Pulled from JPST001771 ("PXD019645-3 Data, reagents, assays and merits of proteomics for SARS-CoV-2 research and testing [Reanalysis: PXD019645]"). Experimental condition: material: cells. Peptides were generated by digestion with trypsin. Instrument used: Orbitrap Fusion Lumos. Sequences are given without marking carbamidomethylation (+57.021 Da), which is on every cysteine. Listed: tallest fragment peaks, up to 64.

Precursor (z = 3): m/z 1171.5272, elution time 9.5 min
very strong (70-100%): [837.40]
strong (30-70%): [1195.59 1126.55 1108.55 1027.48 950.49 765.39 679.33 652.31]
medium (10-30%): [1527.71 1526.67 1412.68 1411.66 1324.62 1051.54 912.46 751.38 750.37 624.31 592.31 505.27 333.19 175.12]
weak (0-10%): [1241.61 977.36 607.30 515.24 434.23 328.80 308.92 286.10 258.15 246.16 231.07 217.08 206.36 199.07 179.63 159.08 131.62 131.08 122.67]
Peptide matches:
1. SAVEQHLFDVNNSGGQSSEDSESGTLSASSATSAR | 99%
Mods: none; Molecular formula: C140H222N44O62; Monoisotopic mass: 3511.5571 Da; Error: +0.8 ppm; Explained intensity: 87%; Bonds covered: 24 of 34; Neutral mass: 3511.560 Da; Residues whose order the peaks leave open: S1-A2, E4-Q5, N11-E19
Ion assignments:
- 175.12: y1
- 246.16: y2
- 333.19: y3
- 434.23: y4
- 505.27: y5
- 592.31: y6
- 679.33: y7
- 750.37: y8
- 837.40: y9
- 950.49: y10
- 1051.54: y11
- 1108.55: y12
- 1195.59: y13
- 1324.62: y14
- 1411.66: y15
- 1526.67: y16
- 159.08: b2
- 258.15: b3
- 515.24: b5
- 652.31: b6
- 765.39: b7
- 912.46: b8
- 1027.48: b9
- 1126.55: b10
- 131.08: a2
- 624.31: a6
- 199.07: int SE-H2O
- 217.08: int SE